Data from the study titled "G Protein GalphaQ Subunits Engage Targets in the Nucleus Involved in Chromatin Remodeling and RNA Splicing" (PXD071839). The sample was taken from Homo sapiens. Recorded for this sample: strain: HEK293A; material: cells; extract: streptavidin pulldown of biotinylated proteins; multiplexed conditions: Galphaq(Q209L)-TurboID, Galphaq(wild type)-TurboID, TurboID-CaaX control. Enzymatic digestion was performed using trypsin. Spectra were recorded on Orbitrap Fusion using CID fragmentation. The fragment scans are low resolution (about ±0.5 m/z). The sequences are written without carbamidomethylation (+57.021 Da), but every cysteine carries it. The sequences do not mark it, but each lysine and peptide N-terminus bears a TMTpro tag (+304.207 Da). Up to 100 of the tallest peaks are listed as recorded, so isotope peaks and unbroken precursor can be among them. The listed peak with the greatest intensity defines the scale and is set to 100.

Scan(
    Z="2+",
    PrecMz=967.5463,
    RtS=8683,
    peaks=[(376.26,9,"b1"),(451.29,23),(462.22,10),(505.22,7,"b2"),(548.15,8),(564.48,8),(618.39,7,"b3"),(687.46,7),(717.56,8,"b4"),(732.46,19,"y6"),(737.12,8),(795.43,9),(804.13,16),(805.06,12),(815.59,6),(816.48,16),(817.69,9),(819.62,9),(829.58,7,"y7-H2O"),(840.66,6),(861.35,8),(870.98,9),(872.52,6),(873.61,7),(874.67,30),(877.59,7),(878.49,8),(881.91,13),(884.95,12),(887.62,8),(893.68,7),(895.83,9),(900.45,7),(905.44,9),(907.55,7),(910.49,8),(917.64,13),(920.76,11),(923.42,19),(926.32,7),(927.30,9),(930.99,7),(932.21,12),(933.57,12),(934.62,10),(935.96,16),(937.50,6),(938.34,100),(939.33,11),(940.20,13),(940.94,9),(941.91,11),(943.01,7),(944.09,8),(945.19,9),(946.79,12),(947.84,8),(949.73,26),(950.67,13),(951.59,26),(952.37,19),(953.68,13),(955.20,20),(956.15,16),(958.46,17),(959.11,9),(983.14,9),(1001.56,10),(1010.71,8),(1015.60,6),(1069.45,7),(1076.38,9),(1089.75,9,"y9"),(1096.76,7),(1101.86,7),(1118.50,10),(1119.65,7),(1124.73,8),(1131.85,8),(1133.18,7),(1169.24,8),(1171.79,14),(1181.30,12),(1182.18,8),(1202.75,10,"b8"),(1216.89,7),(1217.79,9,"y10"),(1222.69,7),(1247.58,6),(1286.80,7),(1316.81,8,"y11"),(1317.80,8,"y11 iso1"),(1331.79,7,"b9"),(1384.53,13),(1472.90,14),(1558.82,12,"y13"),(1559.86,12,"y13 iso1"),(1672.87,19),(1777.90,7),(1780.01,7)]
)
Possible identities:
* AELVQLEDEITTLR: 90%
Modifications: only the fixed ones | Calculated monoisotopic mass: 1933.0693 Da | Explained intensity: 12% | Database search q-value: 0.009 | Protein: Tumor protein D53 (TPD52L1, Q16890) | Protein positions: 41-54 | Precursor neutral mass: 1933.078 Da | Residues whose order the peaks leave open: L6-D8, I10-R14